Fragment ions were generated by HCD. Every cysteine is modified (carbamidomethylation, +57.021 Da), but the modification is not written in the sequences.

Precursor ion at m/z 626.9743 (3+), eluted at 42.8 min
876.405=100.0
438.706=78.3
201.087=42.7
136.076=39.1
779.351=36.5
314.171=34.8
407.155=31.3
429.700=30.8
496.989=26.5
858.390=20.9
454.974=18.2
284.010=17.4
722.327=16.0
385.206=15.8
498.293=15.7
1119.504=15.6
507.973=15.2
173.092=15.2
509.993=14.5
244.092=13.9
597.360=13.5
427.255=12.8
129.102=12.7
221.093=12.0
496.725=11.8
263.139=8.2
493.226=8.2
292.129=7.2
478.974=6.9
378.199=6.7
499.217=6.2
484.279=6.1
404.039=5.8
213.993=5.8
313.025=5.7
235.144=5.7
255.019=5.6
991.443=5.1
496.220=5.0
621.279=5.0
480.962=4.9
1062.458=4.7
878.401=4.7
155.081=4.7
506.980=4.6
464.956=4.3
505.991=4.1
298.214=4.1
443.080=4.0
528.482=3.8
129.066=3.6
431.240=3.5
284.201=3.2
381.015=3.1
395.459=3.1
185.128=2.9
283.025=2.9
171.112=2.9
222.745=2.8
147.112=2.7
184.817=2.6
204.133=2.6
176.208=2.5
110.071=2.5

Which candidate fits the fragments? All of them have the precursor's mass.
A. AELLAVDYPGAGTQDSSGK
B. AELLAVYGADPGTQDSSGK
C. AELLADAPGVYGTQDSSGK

B; AELLAVYGADPGTQDSSGK. Matched b and y ions: 12 for A, 18 for B and 11 for C.

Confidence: 0.99
Ion assignments: GA internal (129.066) | y_1-H2O (129.102) | immonium Y (136.076) | y_1 (147.112) | PG internal (155.081) | AV internal (171.112) | a_2 (173.092) | LA internal (185.128) | b_2 (201.087) | y_2 (204.133) | YG internal (221.093) | VY-CO internal (235.144) | QD internal (244.092) | VY internal (263.139) | YGA internal (292.129) | LLA internal (298.214) | b_3 (314.171) | y_4 (378.199) | YGAD internal (407.155) | b_4 (427.255) | y_9-H2O^2+ (429.700) | y_9^2+ (438.706) | y_5 (493.226) | y_10^2+ (496.220) | b_5 (498.293) | PGTQD internal (499.217) | b_6 (597.360) | y_6 (621.279) | y_7 (722.327) | y_8 (779.351) | y_9-H2O (858.390) | y_9 (876.405) | y_10 (991.443) | y_11 (1062.458) | y_12 (1119.504)